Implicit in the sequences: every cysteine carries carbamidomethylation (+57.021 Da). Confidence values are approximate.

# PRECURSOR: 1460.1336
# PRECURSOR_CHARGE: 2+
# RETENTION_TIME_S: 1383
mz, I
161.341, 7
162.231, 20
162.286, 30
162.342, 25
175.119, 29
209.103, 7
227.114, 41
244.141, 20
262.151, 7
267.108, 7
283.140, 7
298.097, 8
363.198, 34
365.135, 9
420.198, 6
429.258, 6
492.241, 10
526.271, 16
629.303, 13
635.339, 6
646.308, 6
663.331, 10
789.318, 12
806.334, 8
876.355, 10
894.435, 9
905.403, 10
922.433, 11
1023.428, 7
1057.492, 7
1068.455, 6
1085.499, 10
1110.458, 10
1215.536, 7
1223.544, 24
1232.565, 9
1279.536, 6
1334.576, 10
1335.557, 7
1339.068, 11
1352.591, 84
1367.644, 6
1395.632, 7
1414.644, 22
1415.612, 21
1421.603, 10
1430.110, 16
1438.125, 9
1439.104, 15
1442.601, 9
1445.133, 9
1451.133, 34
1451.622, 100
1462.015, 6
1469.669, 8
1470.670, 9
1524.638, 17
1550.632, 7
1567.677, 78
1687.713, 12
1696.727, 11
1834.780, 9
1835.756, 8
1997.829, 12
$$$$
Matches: {"SRPANHCVYFYGDEISFSCHETSR": "99%"}
Chemical formula: C125H179N37O41S2
Calculated monoisotopic mass: 2918.2501 Da
Bonds covered: 17 of 23
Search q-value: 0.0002
Protein's organism: Homo sapiens
Observed mass: 2918.253 Da
Fragment annotation: 1451.62 is p-NH3 2+, 1352.59 is y11, 1567.68 is b13, 227.11 is b2-NH3, 1451.13 is p-H2O 2+, 363.20 is y3, 175.12 is y1, 1223.54 is y10, 244.14 is b2, 1524.64 is y13, 526.27 is b5, 629.30 is y5, 1997.83 is y16, 1687.71 is y14, 1696.73 is b14, 922.43 is b8, 663.33 is b6, 905.40 is b15 2+, 1110.46 is y9, 1085.50 is b9, 492.24 is y4, 876.36 is y7, 1334.58 is y11-H2O, 1834.78 is y15, 894.44 is a8, 1232.57 is b10, 298.10 is int HC, 806.33 is b7-NH3, 283.14 is int PAN, 1023.43 is y8, 1215.54 is b10-NH3, 267.11 is int HE, 262.15 is y2, 1550.63 is b13-NH3, 1395.63 is b11, 1335.56 is y11-NH3, 1057.49 is a9, 420.20 is int PANH, 1068.46 is b9-NH3, 646.31 is b6-NH3, 635.34 is a6

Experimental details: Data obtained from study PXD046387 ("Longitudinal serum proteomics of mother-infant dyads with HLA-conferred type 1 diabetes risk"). Sample species: Homo sapiens. Sample conditions: material: serum; clinical group: HLA-conferred type 1 diabetes risk; time: time of delivery. enzyme=trypsin. MS instrument: Q Exactive HF | fragmentation: HCD.